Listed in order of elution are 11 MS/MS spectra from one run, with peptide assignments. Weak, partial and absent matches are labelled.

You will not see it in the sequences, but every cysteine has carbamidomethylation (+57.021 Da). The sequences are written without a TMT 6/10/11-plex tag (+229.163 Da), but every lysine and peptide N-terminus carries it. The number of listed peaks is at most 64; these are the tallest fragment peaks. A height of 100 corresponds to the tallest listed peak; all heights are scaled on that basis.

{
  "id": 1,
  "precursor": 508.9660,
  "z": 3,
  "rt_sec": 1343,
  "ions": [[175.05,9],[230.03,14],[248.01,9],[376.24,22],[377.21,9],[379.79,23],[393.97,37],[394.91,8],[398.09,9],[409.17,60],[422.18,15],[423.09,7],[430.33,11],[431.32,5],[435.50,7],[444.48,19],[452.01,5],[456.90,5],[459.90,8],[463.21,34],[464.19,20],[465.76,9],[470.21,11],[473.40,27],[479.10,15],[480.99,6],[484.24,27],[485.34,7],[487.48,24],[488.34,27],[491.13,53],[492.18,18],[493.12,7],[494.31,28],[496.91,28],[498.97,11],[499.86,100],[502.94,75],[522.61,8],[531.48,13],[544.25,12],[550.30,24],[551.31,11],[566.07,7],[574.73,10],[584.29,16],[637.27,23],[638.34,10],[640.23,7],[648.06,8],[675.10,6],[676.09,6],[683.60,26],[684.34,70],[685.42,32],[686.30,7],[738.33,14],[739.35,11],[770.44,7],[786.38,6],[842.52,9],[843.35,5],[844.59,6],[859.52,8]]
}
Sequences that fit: {"RALSETSSSK isolated at M+1": "99%"}
Peak assignments:
| m/z | ion |
|---|---|
| 376.24 | y1 |
| 393.97 | b5 2+ |
| 444.48 | b6 2+ |
| 463.21 | y2 |
| 502.94 | precursor-H2O 3+ |
| 531.48 | b8 2+ |
| 550.30 | y3 |
| 551.31 | y3 13C |
| 574.73 | b9 2+ |
| 637.27 | y4 |
| 638.34 | y4 13C |
| 738.33 | y5 |
| 786.38 | b5 |

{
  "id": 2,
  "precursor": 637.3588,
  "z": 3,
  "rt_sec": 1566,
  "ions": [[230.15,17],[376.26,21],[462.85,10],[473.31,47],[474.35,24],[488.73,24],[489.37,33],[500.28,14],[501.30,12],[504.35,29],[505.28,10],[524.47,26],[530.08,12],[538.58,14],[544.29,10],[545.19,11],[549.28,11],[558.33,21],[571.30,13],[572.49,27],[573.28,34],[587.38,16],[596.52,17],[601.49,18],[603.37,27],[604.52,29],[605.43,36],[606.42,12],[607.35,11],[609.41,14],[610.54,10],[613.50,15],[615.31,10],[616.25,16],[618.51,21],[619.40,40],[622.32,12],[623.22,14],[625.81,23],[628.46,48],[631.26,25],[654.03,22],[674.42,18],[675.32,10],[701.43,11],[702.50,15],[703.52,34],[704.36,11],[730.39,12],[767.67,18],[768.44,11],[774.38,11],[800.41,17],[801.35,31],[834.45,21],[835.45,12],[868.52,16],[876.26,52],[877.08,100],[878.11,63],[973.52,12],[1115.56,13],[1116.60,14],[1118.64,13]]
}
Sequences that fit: {"GRQHGPNVCAVQK isolated at M+1": "99%"}
Peak assignments:
| m/z | ion |
|---|---|
| 376.26 | y1 |
| 488.73 | b7 2+ |
| 504.35 | y2 |
| 505.28 | y2 13C |
| 524.47 | y7 2+ |
| 538.58 | b8 2+ |
| 571.30 | b3 |
| 573.28 | y8 2+ |
| 601.49 | y9 2+ |
| 603.37 | y3 |
| 609.41 | b9-H2O 2+ |
| 618.51 | b9 2+ |
| 631.26 | precursor-H2O 3+ |
| 654.03 | b10 2+ |
| 674.42 | y4 |
| 675.32 | y4 13C |
| 703.52 | b11 2+ |
| 767.67 | b12 2+ |
| 834.45 | y5 |
| 835.45 | y5 13C |

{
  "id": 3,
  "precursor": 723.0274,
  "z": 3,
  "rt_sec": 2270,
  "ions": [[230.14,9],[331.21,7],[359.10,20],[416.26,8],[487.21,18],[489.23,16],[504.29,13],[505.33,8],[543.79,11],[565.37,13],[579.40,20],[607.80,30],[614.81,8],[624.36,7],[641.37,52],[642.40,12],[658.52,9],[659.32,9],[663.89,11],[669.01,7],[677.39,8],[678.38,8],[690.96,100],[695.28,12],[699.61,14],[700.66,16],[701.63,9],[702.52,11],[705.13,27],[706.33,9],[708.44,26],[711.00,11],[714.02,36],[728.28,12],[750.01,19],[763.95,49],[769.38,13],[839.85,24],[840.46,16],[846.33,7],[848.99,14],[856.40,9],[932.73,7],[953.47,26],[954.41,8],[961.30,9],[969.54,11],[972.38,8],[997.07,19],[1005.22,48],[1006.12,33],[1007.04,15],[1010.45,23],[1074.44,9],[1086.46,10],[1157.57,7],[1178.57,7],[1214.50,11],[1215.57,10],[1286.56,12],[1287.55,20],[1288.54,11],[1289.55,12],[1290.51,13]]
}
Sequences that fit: {"SGDRGETGPAGPSGAP(ox)GPAGAR": "70%", "SGDRGETGPAGPSGAPGP(ox)AGAR": "5%"}
Peak assignments (first sequence):
| m/z | ion |
|---|---|
| 416.26 | b6 2+ |
| 489.23 | b3 |
| 543.79 | b9 2+ |
| 579.40 | b10 2+ |
| 607.80 | b11 2+ |
| 624.36 | y7-NH3 |
| 641.37 | y7 |
| 642.40 | y7 13C |
| 669.01 | y16 2+ |
| 690.96 | b13-H2O 2+ |
| 728.28 | b14 2+ |
| 763.95 | b15 2+ |
| 769.38 | y9 |
| 839.85 | y19 2+ or b17-H2O 2+ |
| 848.99 | b17 2+ |
| 856.40 | y10 |
| 953.47 | y11 |
| 954.41 | y11 13C |
| 961.30 | b20 2+ |
| 997.07 | b21 2+ |
| 1010.45 | y12 |
| 1086.46 | b9 |
| 1157.57 | b10 |
| 1178.57 | y14 |
| 1214.50 | b11 |
| 1215.57 | b11 13C |

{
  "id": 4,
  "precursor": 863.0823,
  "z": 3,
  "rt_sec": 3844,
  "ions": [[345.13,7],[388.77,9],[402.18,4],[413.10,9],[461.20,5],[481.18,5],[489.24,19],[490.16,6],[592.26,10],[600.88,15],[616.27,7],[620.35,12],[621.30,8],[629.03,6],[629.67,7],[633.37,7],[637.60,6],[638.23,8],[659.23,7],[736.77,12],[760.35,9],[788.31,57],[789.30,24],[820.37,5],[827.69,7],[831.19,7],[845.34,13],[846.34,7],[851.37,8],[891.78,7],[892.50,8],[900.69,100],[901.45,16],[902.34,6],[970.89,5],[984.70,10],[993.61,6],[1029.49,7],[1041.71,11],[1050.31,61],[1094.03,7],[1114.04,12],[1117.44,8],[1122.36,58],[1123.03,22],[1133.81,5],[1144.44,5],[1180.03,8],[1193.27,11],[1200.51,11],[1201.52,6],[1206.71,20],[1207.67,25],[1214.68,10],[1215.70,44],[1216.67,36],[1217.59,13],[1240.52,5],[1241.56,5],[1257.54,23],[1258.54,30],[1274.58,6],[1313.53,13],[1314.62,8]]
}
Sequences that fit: {"DGSP(ox)GEP(ox)GANGLP(ox)GAAGERGPSGFR": "75%"}
Peak assignments:
| m/z | ion |
|---|---|
| 345.13 | b1 |
| 388.77 | y7 2+ |
| 402.18 | b2 |
| 461.20 | a3 |
| 489.24 | b3 |
| 490.16 | b3 13C |
| 600.88 | y19 3+ or b11 2+ |
| 620.35 | y6 |
| 659.23 | b5 |
| 760.35 | a6 |
| 788.31 | b6 |
| 789.30 | b6 13C |
| 900.69 | y19 2+ |
| 984.70 | b19 2+ or y21-H2O 2+ |
| 993.61 | y21 2+ |
| 1029.49 | b9 |
| 1050.31 | y22 2+ |
| 1122.36 | y24 2+ |
| 1133.81 | b23 2+ |
| 1200.51 | b11 |
| 1201.52 | b11 13C |
| 1257.54 | y13-NH3 |
| 1274.58 | y13 |
| 1313.53 | b12 |
| 1314.62 | b12 13C |

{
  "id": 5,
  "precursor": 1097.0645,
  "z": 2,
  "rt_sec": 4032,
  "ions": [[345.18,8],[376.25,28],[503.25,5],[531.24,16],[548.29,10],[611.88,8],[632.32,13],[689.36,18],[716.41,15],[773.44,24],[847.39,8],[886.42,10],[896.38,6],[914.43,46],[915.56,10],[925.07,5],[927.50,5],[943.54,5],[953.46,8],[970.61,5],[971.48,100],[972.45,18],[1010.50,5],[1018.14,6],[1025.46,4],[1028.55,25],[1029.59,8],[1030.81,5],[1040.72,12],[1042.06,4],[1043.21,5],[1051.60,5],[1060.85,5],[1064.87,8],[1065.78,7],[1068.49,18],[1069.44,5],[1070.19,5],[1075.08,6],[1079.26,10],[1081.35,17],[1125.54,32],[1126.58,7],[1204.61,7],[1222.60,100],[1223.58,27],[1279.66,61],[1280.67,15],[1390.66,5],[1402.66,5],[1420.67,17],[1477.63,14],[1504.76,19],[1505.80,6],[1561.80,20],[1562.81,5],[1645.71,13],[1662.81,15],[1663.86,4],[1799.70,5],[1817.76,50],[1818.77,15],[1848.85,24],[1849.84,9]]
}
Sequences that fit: {"N(deam)GETGPQGPPGPTGPAGDK": "98%"}
Peak assignments:
| m/z | ion |
|---|---|
| 345.18 | b1 |
| 376.25 | y1 |
| 503.25 | a3 |
| 531.24 | b3 |
| 548.29 | y3 |
| 611.88 | y11 2+ |
| 632.32 | b4 |
| 689.36 | b5 |
| 716.41 | y5 |
| 773.44 | y6 |
| 886.42 | a7 |
| 896.38 | b7-H2O |
| 914.43 | b7 |
| 915.56 | b7 13C |
| 925.07 | y18 2+ |
| 943.54 | a8 |
| 971.48 | y8 or b8 |
| 1010.50 | y9-H2O |
| 1028.55 | y9 |
| 1029.59 | y9 13C |
| 1051.60 | b9-NH3 |
| 1068.49 | b9 |
| 1069.44 | b9 13C |
| 1125.54 | y10 |
| 1126.58 | y10 13C |
| 1222.60 | y11 |
| 1223.58 | y11 13C |
| 1279.66 | y12 |
| 1280.67 | y12 13C |
| 1390.66 | y13-NH3 |
| 1402.66 | b13-H2O |
| 1420.67 | b13 |
| 1477.63 | b14 |
| 1504.76 | y14 |
| 1505.80 | y14 13C |
| 1561.80 | y15 |
| 1562.81 | y15 13C |
| 1645.71 | b16 |
| 1662.81 | y16 |
| 1663.86 | y16 13C |
| 1799.70 | b18-H2O |
| 1817.76 | b18 |
| 1818.77 | b18 13C |
| 1848.85 | y18 |
| 1849.84 | y18 13C |

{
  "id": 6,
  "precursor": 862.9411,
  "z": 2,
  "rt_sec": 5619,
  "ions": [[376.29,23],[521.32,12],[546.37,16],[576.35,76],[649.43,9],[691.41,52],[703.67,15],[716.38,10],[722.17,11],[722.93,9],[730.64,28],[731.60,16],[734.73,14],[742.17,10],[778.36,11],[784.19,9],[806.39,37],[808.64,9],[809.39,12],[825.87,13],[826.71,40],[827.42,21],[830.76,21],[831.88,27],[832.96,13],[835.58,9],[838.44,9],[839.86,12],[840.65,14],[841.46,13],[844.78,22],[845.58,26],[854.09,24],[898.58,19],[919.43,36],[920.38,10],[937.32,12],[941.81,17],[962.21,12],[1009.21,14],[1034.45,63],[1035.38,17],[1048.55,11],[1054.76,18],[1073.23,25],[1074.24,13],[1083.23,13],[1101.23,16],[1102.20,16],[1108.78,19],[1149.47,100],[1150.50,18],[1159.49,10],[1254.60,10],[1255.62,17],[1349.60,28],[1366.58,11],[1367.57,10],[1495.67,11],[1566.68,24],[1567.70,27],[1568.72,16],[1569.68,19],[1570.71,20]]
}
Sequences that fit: {"EW(kyn)QELDDAEK": "90%"}
Peak assignments:
| m/z | ion |
|---|---|
| 376.29 | y1 |
| 521.32 | a2 |
| 576.35 | y3 |
| 649.43 | a3 |
| 691.41 | y4 |
| 778.36 | a4 |
| 806.39 | y5 or b4 |
| 854.09 | precursor-H2O 2+ |
| 919.43 | y6 or b5 |
| 1034.45 | b6 |
| 1035.38 | b6 13C |
| 1048.55 | y7 |
| 1149.47 | b7 |
| 1150.50 | b7 13C |
| 1349.60 | b9 |
| 1366.58 | y9 |
| 1367.57 | y9 13C |

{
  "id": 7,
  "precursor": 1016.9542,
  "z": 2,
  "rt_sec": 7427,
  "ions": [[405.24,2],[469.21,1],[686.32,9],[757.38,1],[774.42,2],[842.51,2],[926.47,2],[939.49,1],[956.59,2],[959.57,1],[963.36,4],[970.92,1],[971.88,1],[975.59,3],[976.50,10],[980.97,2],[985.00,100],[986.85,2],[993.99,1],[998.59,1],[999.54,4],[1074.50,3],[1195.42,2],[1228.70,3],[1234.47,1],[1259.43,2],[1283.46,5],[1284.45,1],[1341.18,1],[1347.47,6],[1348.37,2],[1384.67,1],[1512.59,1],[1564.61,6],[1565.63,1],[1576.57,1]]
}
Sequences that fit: {"NINDAW(diox)VCTNDM(ox)FR": "40%"}
Peak assignments:
| m/z | ion |
|---|---|
| 469.21 | y3 |
| 686.32 | b4 |
| 757.38 | b5 |
| 975.59 | b6 |
| 1074.50 | b7 |
| 1259.43 | y9-NH3 |
| 1347.47 | y10 |
| 1348.37 | y10 13C |
| 1564.61 | b11 |
| 1565.63 | b11 13C |

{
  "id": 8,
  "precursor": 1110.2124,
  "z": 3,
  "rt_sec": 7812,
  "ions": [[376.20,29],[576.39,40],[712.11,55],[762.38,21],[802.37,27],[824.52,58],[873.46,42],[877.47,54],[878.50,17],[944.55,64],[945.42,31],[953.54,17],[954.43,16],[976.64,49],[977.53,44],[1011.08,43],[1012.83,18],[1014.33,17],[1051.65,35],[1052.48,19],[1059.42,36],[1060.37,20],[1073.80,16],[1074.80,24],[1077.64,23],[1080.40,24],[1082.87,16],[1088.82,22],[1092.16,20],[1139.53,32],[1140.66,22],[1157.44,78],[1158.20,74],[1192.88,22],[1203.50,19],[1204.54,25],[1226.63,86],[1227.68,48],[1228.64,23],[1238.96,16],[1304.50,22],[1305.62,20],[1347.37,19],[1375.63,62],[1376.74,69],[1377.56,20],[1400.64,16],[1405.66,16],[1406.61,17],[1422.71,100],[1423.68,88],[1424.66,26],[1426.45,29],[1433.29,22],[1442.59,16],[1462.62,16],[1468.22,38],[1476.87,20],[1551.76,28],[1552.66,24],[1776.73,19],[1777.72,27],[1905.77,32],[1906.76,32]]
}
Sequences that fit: {"STGQQAAADGSTASNAEEPVSYVDGESLK isolated at M+1": "98%"}
Peak assignments:
| m/z | ion |
|---|---|
| 376.20 | y1 |
| 576.39 | y3 |
| 712.11 | y11 2+ |
| 762.38 | y5 |
| 802.37 | b6 |
| 824.52 | b16 2+ |
| 873.46 | b7 |
| 877.47 | y6 |
| 878.50 | y6 13C |
| 944.55 | b8 or b18-H2O 2+ |
| 953.54 | b18 2+ |
| 976.64 | y7 |
| 1012.83 | y17 2+ |
| 1051.65 | b20 2+ |
| 1059.42 | b9 |
| 1060.37 | b9 13C |
| 1139.53 | y8 |
| 1140.66 | y8 13C |
| 1192.88 | y21 2+ |
| 1203.50 | b11 |
| 1226.63 | y9 |
| 1227.68 | y9 13C |
| 1304.50 | b12 |
| 1305.62 | b12 13C |
| 1375.63 | b13 |
| 1376.74 | b26 2+ |
| 1405.66 | y11-NH3 |
| 1406.61 | y11-NH3 13C |
| 1422.71 | y11 |
| 1423.68 | y11 13C |
| 1462.62 | b14 |
| 1476.87 | b28 2+ |
| 1551.76 | y12 |
| 1552.66 | y12 13C |
| 1776.73 | b17 |
| 1905.77 | b18 |
| 1906.76 | b18 13C |

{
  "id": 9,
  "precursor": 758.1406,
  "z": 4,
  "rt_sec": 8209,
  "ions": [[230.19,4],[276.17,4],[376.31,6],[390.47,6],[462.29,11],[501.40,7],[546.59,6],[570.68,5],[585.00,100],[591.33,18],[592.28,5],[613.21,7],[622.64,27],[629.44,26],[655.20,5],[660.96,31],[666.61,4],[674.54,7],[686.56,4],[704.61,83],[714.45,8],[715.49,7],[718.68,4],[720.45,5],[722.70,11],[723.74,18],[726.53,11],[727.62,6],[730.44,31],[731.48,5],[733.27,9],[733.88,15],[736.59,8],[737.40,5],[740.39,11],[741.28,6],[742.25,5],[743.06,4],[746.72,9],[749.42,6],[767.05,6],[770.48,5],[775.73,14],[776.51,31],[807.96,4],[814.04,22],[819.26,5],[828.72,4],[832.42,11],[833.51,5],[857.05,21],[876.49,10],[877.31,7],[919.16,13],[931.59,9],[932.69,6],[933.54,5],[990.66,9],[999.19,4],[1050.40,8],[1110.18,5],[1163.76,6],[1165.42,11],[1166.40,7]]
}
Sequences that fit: {"YPALHKPENQDIDW(diox)GALEGETR": "90%"}
Peak assignments:
| m/z | ion |
|---|---|
| 276.17 | y2 |
| 462.29 | y4 |
| 585.00 | b6 2+ or b11 3+ |
| 591.33 | y5 |
| 592.28 | y5 13C |
| 622.64 | b12 3+ |
| 660.96 | b13 3+ |
| 674.54 | b4 |
| 704.61 | y6 |
| 776.51 | b16 3+ |
| 814.04 | b17 3+ |
| 832.42 | y8 |
| 833.51 | y8 13C |
| 857.05 | b18 3+ |
| 876.49 | b11 2+ |
| 919.16 | b20 3+ |
| 931.59 | y16 2+ |
| 990.66 | b13 2+ |
| 1050.40 | y9 |
| 1110.18 | y17 2+ |
| 1163.76 | b16 2+ |
| 1165.42 | y10 |
| 1166.40 | y10 13C |

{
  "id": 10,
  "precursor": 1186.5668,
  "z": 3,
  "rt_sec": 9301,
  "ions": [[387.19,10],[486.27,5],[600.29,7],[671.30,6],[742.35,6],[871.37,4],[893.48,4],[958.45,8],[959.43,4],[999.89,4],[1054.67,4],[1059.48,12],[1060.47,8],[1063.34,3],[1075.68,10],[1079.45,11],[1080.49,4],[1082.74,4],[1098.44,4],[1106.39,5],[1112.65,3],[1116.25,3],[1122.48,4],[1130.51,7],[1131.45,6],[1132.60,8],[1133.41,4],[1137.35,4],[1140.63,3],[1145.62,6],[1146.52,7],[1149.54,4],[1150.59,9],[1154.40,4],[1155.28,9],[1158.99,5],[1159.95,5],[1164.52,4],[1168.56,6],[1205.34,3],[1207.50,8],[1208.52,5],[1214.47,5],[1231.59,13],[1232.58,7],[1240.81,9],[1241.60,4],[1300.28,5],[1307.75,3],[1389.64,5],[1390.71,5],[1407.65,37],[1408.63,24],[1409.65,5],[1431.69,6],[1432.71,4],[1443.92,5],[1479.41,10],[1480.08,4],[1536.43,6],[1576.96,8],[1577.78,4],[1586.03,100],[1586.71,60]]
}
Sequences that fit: {"SSDASSESVQTVSQM(ox)EVQSLTATSEAANVPDR isolated at M+1": "95%"}
Peak assignments:
| m/z | ion |
|---|---|
| 387.19 | y3 |
| 486.27 | y4 |
| 600.29 | y5 |
| 671.30 | y6 |
| 742.35 | y7 |
| 871.37 | y8 |
| 893.48 | b7 |
| 958.45 | y9 |
| 959.43 | y9 13C |
| 1059.48 | y10 |
| 1060.47 | y10 13C |
| 1075.68 | y20 2+ |
| 1079.45 | b9 |
| 1080.49 | b9 13C |
| 1130.51 | y11 |
| 1131.45 | y11 13C |
| 1207.50 | b10 |
| 1208.52 | b10 13C |
| 1231.59 | y12 |
| 1232.58 | y12 13C |
| 1240.81 | b22-H2O 2+ |
| 1300.28 | b23 2+ |
| 1389.64 | b12-H2O |
| 1390.71 | b12-NH3 |
| 1407.65 | b12 |
| 1408.63 | b12 13C |
| 1431.69 | y14 |
| 1432.71 | y14 13C |
| 1479.41 | b27 2+ |
| 1576.96 | b29-H2O 2+ or y30 2+ |
| 1586.03 | b29 2+ |

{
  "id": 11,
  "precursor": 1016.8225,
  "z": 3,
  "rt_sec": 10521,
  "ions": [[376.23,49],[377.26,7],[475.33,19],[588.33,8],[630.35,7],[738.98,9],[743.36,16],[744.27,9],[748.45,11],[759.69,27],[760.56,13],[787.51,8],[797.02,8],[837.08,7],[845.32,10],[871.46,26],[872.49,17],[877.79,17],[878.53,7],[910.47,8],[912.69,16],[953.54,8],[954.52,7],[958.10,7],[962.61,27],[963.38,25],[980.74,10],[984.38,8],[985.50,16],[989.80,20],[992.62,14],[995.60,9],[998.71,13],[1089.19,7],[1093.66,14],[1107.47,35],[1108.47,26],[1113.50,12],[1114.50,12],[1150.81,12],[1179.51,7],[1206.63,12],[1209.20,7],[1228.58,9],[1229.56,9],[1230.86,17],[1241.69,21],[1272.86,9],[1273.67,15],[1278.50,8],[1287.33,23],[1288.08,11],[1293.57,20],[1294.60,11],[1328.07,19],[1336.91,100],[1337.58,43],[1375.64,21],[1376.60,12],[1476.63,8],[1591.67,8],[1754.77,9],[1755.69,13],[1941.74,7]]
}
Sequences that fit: {"AEEALQNQDFTDYSVDDECLVK isolated at M+1": "98%"}
Peak assignments:
| m/z | ion |
|---|---|
| 376.23 | y1 |
| 377.26 | y1 13C |
| 475.33 | y2 |
| 588.33 | y3 |
| 630.35 | b4 |
| 738.98 | b11 2+ |
| 743.36 | b5 |
| 744.27 | b5 13C |
| 748.45 | y4 |
| 787.51 | b12-H2O 2+ |
| 837.08 | y12 2+ |
| 871.46 | b6 |
| 872.49 | b6 13C |
| 877.79 | b13 2+ |
| 910.47 | y13 2+ |
| 985.50 | b7 |
| 992.62 | y6 |
| 1089.19 | y16 2+ |
| 1107.47 | y7 |
| 1108.47 | y7 13C |
| 1113.50 | b8 |
| 1150.81 | b18 2+ |
| 1206.63 | y8 |
| 1228.58 | b9 |
| 1230.86 | b19 2+ |
| 1287.33 | b20 2+ |
| 1293.57 | y9 |
| 1294.60 | y9 13C |
| 1336.91 | b21 2+ |
| 1375.64 | b10 |
| 1376.60 | b10 13C |
| 1476.63 | b11 |
| 1591.67 | b12 |
| 1754.77 | b13 |

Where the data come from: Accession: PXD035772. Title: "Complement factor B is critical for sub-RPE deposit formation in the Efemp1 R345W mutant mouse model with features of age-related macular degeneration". This one is from Mus musculus. Whole eyes minus lens; reduction, alkylation, ethanol-chloroform precipitation, trypsin digestion, TMT11 labelling, pooled, high-pH reversed-phase fractionation into 12 fractions, SPS-MS3 on Orbitrap Fusion Lumos. The proteins had been digested by trypsin. Data were collected with CID fragmentation on Orbitrap Fusion Lumos. MS2 resolution: low (0.5 m/z tolerance).